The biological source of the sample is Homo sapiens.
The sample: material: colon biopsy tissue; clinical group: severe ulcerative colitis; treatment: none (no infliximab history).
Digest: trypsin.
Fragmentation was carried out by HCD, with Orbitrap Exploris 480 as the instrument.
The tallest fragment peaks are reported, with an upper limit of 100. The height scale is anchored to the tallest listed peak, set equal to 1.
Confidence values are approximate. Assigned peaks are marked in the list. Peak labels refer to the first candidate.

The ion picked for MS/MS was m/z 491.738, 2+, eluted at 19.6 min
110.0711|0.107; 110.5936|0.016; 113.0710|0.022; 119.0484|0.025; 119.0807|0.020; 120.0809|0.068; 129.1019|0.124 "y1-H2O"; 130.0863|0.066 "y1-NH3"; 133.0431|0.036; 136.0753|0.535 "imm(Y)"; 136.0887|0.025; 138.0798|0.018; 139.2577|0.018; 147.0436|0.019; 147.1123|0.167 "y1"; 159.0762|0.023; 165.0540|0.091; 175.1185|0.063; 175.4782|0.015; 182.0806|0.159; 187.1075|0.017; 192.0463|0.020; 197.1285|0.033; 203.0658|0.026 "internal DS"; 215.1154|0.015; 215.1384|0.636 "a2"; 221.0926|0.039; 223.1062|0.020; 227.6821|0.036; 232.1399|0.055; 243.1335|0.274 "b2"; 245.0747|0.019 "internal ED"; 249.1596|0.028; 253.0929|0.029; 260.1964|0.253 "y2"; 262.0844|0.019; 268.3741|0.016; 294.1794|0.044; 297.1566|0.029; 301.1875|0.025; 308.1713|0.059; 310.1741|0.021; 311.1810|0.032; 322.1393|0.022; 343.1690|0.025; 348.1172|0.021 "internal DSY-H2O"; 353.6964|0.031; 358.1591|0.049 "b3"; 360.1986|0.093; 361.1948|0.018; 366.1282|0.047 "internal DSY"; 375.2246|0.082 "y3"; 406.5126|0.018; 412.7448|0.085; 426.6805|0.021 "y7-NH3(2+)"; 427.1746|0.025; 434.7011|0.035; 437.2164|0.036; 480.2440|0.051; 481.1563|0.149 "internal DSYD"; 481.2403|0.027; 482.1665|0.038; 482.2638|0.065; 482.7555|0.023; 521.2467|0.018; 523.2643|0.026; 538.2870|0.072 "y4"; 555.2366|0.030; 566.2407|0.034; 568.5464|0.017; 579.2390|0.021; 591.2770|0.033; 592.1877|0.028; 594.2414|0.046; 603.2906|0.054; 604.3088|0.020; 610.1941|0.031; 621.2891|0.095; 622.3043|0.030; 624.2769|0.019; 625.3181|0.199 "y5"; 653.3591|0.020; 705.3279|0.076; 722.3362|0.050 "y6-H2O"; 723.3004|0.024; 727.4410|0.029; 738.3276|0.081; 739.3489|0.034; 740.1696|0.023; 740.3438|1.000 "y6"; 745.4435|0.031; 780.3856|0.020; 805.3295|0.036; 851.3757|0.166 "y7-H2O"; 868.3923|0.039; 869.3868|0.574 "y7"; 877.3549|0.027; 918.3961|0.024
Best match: LEDSYDLK
Match probability: 0.99
Lower-ranked matches: none in contention
Chemical formula: C43H67N9O17; Matched intensity: 62%; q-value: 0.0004; From protein: Serpin B10 (SERPINB10, P48595); Location: 296-303; Observed mass: 981.461 Da